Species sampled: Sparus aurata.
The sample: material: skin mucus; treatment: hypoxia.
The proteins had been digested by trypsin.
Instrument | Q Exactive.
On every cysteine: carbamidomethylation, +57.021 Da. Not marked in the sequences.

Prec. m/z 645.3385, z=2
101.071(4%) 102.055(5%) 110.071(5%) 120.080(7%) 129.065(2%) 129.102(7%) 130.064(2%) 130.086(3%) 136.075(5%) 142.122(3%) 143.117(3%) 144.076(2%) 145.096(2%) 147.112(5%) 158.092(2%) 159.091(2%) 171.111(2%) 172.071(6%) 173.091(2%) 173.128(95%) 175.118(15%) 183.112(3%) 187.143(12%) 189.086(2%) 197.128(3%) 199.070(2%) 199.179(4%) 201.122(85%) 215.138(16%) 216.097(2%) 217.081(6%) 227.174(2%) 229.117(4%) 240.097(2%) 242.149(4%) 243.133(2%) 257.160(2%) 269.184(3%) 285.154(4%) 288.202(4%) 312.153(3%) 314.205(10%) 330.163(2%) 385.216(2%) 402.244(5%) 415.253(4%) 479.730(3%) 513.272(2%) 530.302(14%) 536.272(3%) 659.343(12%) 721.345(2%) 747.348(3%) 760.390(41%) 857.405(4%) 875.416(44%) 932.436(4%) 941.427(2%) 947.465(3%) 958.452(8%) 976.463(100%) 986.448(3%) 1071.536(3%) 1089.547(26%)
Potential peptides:
#1 SLITDTEQNLR (0.99)
Mods: none | Molecular formula: C53H92N16O21 | Share of listed intensity explained: 85% | Bond coverage: 9 of 10 | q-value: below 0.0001 | Species: Sparus aurata | Neutral mass: 1288.662 Da | Order not shown by the fragments: S1-L2
Peaks accounted for:
m/z 175.118: y(1)
m/z 288.202: y(2)
m/z 402.244: y(3)
m/z 530.302: y(4)
m/z 659.343: y(5)
m/z 760.390: y(6)
m/z 875.416: y(7)
m/z 976.463: y(8)
m/z 1089.547: y(9)
m/z 201.122: b(2)
m/z 314.205: b(3)
m/z 415.253: b(4)
m/z 158.092: y(1)-NH3
m/z 385.216: y(3)-NH3
m/z 513.272: y(4)-NH3
m/z 857.405: y(7)-H2O
m/z 958.452: y(8)-H2O
m/z 479.730: y(8)-H2O(2+)
m/z 1071.536: y(9)-H2O
m/z 536.272: y(9)-H2O(2+)
m/z 183.112: b(2)-H2O
m/z 173.128: a(2)
m/z 187.143: int(IT-CO)
m/z 189.086: int(TD-CO)
m/z 197.128: int(IT-H2O)
m/z 199.070: int(TD-H2O)
m/z 199.179: int(LI-CO)
m/z 215.138: int(IT)
m/z 217.081: int(TD)
m/z 227.174: int(LI)
m/z 312.153: int(ITD-H2O)
m/z 330.163: int(ITD)
m/z 101.071: immonium Q
m/z 102.055: immonium E